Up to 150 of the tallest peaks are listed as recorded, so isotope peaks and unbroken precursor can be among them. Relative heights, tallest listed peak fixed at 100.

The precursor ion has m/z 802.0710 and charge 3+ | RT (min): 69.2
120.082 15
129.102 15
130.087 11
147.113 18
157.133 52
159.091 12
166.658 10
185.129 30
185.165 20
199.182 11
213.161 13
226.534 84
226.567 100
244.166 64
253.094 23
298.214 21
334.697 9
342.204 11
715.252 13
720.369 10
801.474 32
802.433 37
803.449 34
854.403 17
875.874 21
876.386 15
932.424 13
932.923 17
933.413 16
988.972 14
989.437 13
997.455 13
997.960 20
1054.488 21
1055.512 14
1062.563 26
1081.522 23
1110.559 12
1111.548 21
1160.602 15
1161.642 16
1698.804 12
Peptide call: AILLYAGRDATEEFNMLHDPK (high, 90%)
Modified residues: none; Molecular formula: C107H166N28O33S; Precursor error: +0.8 ppm; Cleavages seen: 6 of 20; Observed mass: 2403.191 Da
Ions assigned: 120.08 immonium F, 129.10 y(1)-18, 130.09 y(1)-17, 147.11 y(1), 157.13 a(2), 185.13 b(2), 244.17 y(2), 298.21 b(3), 854.40 y(7), 997.46 y(17)^2, 997.96 y(17)^2 iso1, 1110.56 y(19)^2

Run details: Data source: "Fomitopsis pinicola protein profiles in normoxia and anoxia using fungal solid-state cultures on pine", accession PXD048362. Taxon: Fomitopsis pinicola. Proteolysis: trypsin. The mass spectrometer used for acquisition was Orbitrap Exploris 480.